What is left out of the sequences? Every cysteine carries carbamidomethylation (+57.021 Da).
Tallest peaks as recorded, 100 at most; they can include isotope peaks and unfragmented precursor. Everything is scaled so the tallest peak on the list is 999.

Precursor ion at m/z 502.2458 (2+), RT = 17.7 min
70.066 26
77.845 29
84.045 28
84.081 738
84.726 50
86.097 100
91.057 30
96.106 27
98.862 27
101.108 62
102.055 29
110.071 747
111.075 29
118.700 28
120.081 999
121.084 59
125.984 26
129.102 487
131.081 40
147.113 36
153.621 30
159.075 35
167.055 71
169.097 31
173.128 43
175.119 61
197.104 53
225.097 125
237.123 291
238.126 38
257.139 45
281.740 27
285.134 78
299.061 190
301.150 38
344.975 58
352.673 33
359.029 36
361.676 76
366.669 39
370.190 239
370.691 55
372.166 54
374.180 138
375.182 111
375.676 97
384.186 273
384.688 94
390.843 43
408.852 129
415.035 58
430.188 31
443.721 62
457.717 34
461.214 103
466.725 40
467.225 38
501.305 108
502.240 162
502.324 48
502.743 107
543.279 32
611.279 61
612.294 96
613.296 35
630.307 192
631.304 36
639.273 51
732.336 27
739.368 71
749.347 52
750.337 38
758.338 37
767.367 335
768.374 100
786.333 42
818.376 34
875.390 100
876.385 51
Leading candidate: KGDEISHFA
Conf.: firm
Molecular formula: C44H66N12O15; Theoretical neutral mass: 1002.4771 Da; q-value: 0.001; Protein match: Phosphatidylserine decarboxylase (ASPBRDRAFT_49221, A0A1L9U396); Location: 370-378; Protein's organism: Aspergillus brasiliensis; Precursor neutral mass: 1002.477 Da; Cleavage: one end was not made by the enzyme; Order not fixed by the main ion series: none
Ions assigned:
| m/z | ion |
|---|---|
| 84.045 | imm. E-H2O |
| 84.081 | imm. K-NH3 |
| 86.097 | imm. L/I |
| 101.108 | a1 |
| 102.055 | imm. E |
| 110.071 | imm. H |
| 111.075 | imm. H isotope |
| 120.081 | imm. F |
| 121.084 | imm. F isotope |
| 169.097 | b2-NH3 |
| 197.104 | internal SH-CO |
| 225.097 | internal SH |
| 237.123 | y2 |
| 238.126 | y2 isotope |
| 257.139 | internal HF-CO |
| 285.134 | internal HF |
| 301.150 | b3 |
| 372.166 | internal SHF |
| 374.180 | y3 |
| 375.676 | b7-NH3²⁺ |
| 384.186 | b7²⁺ |
| 384.688 | b7²⁺ isotope |
| 430.188 | b4 |
| 457.717 | b8²⁺ |
| 461.214 | y4 |
| 467.225 | internal EISH |
| 543.279 | b5 |
| 612.294 | b6-H2O |
| 613.296 | b6-H2O isotope |
| 630.307 | b6 |
| 739.368 | a7 |
| 749.347 | b7-H2O |
| 750.337 | b7-NH3 |
| 767.367 | b7 |
| 768.374 | b7 isotope |
| 818.376 | y7 |
| 875.390 | y8 |

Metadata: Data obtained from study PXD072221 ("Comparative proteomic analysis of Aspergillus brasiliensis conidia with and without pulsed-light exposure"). Biological source: Aspergillus brasiliensis CBS 101740. Recorded for this sample: strain: CBS 101740; material: conidia; treatment: untreated control; dose: 0 J/cm2. Cleavage enzyme: trypsin. Data acquired on Q Exactive HF.